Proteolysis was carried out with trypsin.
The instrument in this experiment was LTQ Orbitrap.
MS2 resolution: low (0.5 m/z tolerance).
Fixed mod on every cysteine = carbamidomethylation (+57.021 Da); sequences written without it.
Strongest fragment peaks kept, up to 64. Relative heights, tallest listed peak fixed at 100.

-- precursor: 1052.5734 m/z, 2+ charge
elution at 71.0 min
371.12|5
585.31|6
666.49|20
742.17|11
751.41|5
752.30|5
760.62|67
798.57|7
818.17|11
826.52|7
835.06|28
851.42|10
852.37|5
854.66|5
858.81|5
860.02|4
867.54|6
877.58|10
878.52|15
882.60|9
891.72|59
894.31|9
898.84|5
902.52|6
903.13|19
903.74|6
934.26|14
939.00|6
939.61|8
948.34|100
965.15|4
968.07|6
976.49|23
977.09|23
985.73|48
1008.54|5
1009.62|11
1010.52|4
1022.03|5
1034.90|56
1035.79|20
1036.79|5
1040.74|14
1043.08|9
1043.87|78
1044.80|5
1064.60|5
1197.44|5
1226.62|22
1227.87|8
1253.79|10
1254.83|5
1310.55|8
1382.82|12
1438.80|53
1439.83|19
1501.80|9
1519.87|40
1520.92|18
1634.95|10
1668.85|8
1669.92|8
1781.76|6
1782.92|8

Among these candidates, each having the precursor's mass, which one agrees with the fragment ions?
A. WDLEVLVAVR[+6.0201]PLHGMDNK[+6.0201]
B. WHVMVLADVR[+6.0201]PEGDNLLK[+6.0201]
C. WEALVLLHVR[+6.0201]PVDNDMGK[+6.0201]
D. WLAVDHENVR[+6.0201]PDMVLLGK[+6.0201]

Pick D, WLAVDHENVR[+6.0201]PDMVLLGK[+6.0201].

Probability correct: 0.99
Peaks accounted for: b16^2 or b8-NH3 = 948.34 | precursor-H2O^2 = 1043.87 | y13^2 = 760.62 | b15^2 = 891.72 | b12 = 1438.80 | y13 = 1519.87 | b14^2 = 835.06 | b17^2 = 976.49 | b10 = 1226.62 | y6 = 666.49 | y16^2 = 903.13 | b12 13C = 1439.83 | y13 13C = 1520.92 | y8 = 878.52 | y9 = 1040.74 | y12 = 1382.82 | y14^2 = 818.17 | y14 = 1634.95 | y11 = 1253.79 | b7 = 851.42 | b15-H2O^2 = 882.60 | y13-H2O = 1501.80 | b14 = 1668.85 | b14 13C = 1669.92 | y15^2 = 867.54 | b5 = 585.31 | b3 = 371.12 | b9 = 1064.60 | y11 13C = 1254.83 | b7 13C = 852.37